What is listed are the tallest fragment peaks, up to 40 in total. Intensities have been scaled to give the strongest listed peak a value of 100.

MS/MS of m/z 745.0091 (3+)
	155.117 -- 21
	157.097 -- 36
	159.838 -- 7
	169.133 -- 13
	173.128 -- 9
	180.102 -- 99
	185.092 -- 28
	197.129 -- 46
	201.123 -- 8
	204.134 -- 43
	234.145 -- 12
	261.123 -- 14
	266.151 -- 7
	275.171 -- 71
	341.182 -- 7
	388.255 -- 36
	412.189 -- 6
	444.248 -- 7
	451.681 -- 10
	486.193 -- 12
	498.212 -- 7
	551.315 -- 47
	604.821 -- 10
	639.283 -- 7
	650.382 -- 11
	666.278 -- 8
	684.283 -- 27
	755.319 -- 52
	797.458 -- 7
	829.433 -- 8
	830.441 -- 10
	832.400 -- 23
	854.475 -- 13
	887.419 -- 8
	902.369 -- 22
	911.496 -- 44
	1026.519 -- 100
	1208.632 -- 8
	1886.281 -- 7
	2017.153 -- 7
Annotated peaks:
  157.097 b2
  275.171 y2
  388.255 y3
  639.283 y11(2+)
Top candidate: VGPDIQC(cam)WPESWGMDSLQK
Reliability: 60%
Not ruled out: something unlisted [40%]

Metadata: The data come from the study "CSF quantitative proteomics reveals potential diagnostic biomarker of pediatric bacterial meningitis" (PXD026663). The sample was sourced from Homo sapiens. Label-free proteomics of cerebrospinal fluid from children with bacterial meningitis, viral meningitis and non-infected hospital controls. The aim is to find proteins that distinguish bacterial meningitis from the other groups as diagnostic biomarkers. The sample: material: cerebrospinal fluid. Digestion: trypsin. MS used: Q Exactive. Fragment peaks have been charge-reduced to 1+ wherever their charge could be determined.